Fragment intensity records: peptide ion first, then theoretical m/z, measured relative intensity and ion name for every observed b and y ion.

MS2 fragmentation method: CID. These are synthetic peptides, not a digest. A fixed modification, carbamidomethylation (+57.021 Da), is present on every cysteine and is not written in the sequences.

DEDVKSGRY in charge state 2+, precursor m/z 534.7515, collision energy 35
```text
182.081, 6 (y1)
245.077, 20 (b2)
305.669, 8 (y5(2+))
338.182, 1 (y2)
355.203, 41 (y6(2+))
360.104, 84 (b3)
395.204, 22 (y3)
412.717, 55 (y7(2+))
444.215, 29 (b8(2+))
459.172, 16 (b4)
477.238, 81 (y8(2+))
482.236, 100 (y4)
610.331, 84 (y5)
674.299, 5 (b6)
709.399, 34 (y6)
824.426, 14 (y7)
887.422, 6 (b8)
```

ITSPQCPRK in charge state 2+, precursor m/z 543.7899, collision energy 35
```text
215.139, 4 (b2)
393.208, 53 (y6(2+))
400.267, 8 (y3)
436.724, 100 (y7(2+))
470.737, 2 (b8(2+))
487.248, 25 (y8(2+))
527.282, 3 (b5)
560.297, 11 (y4)
687.313, 1 (b6)
688.356, 4 (y5)
785.409, 36 (y6)
872.441, 27 (y7)
940.467, 2 (b8)
973.488, 3 (y8)
```

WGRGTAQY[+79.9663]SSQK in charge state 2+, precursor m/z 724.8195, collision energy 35
```text
244.108, 6 (b2)
275.171, 6 (y2)
362.203, 11 (y3)
379.191, 4 (b7(2+))
400.209, 35 (b3)
449.235, 41 (y4)
457.231, 13 (b4)
500.705, 9 (b8(2+))
525.219, 1 (y9(2+))
544.221, 13 (b9(2+))
558.278, 29 (b5)
587.737, 26 (b10(2+))
603.269, 100 (y10(2+))
629.315, 43 (b6)
631.780, 43 (y11(2+))
651.767, 25 (b11(2+))
692.265, 81 (y5)
757.374, 63 (b7)
820.324, 9 (y6)
891.361, 39 (y7)
992.408, 9 (y8)
1000.404, 68 (b8)
1049.430, 58 (y9)
1087.436, 36 (b9)
1174.468, 20 (b10)
1205.531, 7 (y10)
1262.552, 7 (y11)
1302.526, 58 (b11)
```

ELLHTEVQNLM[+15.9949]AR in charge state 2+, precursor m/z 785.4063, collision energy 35
```text
393.191, 10 (y3)
493.277, 25 (b4)
506.276, 5 (y4)
594.325, 15 (b5)
607.801, 90 (y10(2+))
620.318, 25 (y5)
664.343, 40 (y11(2+))
720.885, 15 (y12(2+))
723.367, 20 (b6)
748.377, 45 (y6)
822.436, 20 (b7)
847.445, 45 (y7)
950.494, 15 (b8)
976.488, 45 (y8)
1064.537, 5 (b9)
1077.536, 100 (y9)
1177.621, 10 (b10)
1214.595, 15 (y10)
1395.694, 5 (b12)
```

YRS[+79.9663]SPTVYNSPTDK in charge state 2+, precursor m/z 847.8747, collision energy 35
```text
262.140, 5 (y2)
320.172, 26 (b2)
363.187, 3 (y3)
412.693, 1 (y7(2+))
460.240, 45 (y4)
462.227, 2 (y8(2+))
487.170, 16 (b3)
512.751, 1 (y9(2+))
517.721, 3 (b8(2+))
547.272, 33 (y5)
561.277, 2 (y10(2+))
574.202, 5 (b4)
604.793, 2 (y11(2+))
618.258, 4 (b10(2+))
661.315, 32 (y6)
666.785, 2 (b11(2+))
671.255, 7 (b5)
717.308, 16 (b12(2+))
766.343, 19 (y13(2+))
772.303, 9 (b6)
774.822, 33 (b13(2+))
824.378, 100 (y7)
871.371, 37 (b7)
923.447, 15 (y8)
1024.495, 7 (y9)
1034.434, 31 (b8)
1121.547, 63 (y10)
1148.477, 34 (b9)
1208.579, 51 (y11)
1235.509, 10 (b10)
1332.562, 4 (b11)
1375.578, 13 (y12)
1433.610, 3 (b12)
1531.679, 2 (y13)
1548.637, 25 (b13)
```